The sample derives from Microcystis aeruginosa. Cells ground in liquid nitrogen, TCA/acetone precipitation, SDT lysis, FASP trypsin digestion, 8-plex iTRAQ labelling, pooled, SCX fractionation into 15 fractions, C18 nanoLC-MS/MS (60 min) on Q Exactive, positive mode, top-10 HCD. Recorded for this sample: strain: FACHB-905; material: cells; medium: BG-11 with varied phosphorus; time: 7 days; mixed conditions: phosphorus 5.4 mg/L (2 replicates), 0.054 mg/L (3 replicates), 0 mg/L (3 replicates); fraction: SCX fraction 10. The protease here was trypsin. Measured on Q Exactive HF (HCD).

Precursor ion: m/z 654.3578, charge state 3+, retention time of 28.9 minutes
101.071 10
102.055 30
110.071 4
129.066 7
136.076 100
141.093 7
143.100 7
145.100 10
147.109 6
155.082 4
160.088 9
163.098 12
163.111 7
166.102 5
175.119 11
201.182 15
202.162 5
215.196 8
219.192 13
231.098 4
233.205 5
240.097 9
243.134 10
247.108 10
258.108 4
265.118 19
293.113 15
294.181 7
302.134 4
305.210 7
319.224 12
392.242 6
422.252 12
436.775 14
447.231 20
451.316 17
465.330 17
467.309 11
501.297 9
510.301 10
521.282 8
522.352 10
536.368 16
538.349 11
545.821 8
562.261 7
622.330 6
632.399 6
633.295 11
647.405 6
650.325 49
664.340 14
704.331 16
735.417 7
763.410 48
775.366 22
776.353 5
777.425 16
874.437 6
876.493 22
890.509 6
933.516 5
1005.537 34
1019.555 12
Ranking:
- (+42.01)-K(+304.21)TPLTEAVAAADSQGR - fairly high, 90%
Modified residues: acetylation on the N-terminus and an iTRAQ 8-plex tag on K1
Molecular formula: C76[13C]7H141N24[15N]O29
Explained intensity: 17%
Cleavages seen: 7 of 15
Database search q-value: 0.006
Protein: Phycocyanin alpha subunit (cpcA1, B0JHB6)
Position in protein: 2-17
Precursor neutral mass: 1960.052 Da
Ion assignments: Imm-Q (101.071) | Imm-E (102.055) | y1 (175.119) | cleaved tag (305.210) | y4 (447.231) | y5 (562.261) | y6 (633.295) | y7 (704.331) | y8 (775.366) | y9 (874.437)